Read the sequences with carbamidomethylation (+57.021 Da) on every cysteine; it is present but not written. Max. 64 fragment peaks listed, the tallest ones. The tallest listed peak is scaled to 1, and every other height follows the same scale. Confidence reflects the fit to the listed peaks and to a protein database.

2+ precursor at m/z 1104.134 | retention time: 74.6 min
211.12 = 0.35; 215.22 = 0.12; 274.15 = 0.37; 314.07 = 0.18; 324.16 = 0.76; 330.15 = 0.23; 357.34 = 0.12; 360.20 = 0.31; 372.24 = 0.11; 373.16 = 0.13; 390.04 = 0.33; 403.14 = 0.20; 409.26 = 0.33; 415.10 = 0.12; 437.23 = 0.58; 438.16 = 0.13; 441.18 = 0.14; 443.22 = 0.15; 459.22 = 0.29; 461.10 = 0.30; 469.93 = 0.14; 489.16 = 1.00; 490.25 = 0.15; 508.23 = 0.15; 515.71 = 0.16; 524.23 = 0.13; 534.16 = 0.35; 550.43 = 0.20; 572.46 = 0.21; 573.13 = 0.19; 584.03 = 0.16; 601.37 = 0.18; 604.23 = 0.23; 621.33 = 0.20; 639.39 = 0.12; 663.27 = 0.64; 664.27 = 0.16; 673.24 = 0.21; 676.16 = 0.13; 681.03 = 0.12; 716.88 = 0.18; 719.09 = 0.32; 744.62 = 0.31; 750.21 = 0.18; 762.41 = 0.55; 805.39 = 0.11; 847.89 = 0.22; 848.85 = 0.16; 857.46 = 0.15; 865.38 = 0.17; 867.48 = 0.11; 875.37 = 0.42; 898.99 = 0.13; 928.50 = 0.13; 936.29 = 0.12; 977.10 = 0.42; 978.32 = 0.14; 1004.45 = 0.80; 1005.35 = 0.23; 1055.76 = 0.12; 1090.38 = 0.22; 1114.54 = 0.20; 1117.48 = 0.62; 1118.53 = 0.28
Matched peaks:
211.12 → b2
324.16 → b3
360.20 → y3
409.26 → a4
437.23 → b4
438.16 → b4 isotope
441.18 → y4-H2O
459.22 → y4
550.43 → b5
572.46 → y5
621.33 → b6
744.62 → y7
857.46 → y8
865.38 → b8
928.50 → y9
1055.76 → y20(2+)
1114.54 → y11
First choice: PLLLIAEDVEGEALATLVVNK
Est. probability: 0.90
Other candidates: PLLIIAEDVEGEALATLVVNK 0.05
Leucine and isoleucine cannot be told apart here.
Cleavages seen: 14 of 20; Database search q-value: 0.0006

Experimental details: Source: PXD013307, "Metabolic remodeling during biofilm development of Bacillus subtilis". This sample is of Bacillus subtilis subsp. subtilis NCIB 3610 = ATCC 6051 = DSM 10 origin. Digestion enzyme: trypsin. These are HCD spectra. Fragment m/z values are accurate only to about 0.5.